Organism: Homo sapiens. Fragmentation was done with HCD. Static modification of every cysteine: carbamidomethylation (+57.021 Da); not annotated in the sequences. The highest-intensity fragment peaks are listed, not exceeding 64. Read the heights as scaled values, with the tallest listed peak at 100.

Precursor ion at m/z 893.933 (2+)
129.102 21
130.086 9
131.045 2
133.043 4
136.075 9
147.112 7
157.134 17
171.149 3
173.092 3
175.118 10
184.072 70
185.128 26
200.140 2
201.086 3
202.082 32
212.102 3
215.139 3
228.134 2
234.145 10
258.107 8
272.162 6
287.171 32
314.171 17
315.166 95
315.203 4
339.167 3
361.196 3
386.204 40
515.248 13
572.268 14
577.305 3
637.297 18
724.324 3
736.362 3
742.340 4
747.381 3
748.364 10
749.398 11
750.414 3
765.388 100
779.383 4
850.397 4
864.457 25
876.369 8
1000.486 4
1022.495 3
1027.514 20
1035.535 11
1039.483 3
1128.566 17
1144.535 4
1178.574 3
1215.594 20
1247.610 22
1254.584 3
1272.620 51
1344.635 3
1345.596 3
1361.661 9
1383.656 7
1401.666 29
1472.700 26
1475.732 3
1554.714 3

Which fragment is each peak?
147.11 is y1 +K, 234.15 is y2 +S, 765.39 is y6, 864.46 is y7 +V, 1027.51 is y8 +Y, 1128.57 is y9 +T, 1215.59 is y10 +S, 1272.62 is y11 +G, 1401.67 is y12 +E, 1472.70 is y13 +A, 131.05 is b1 +[+43.0058]-S, 202.08 is b2 +A, 315.17 is b3 +L, 386.20 is b4 +A, 515.25 is b5 +E, 572.27 is b6 +G, 129.10 is y1-18, 130.09 is y1-17, 747.38 is y6-18, 748.36 is y6-17, 1383.66 is y12-18, 184.07 is b2-18, 742.34 is b8-18, 287.17 is a3, 157.13 is AL-28 internal, 173.09 is AE-28 internal, 185.13 is AL internal, 201.09 is AE internal, 258.11 is AEG internal, 314.17 is LAE internal, 136.08 is Y immonium

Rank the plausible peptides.
1. [+43.0058]-SALAEGSTYVPYRDSK: confident, 99%

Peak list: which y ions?
y1, y2, y6, y7, y8, y9, y10, y11, y12 and y13.

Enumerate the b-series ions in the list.
b1, b2, b3, b4, b5 and b6.

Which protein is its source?
Kinesin-1 heavy chain (KIF5B, P33176), residues 266 to 281.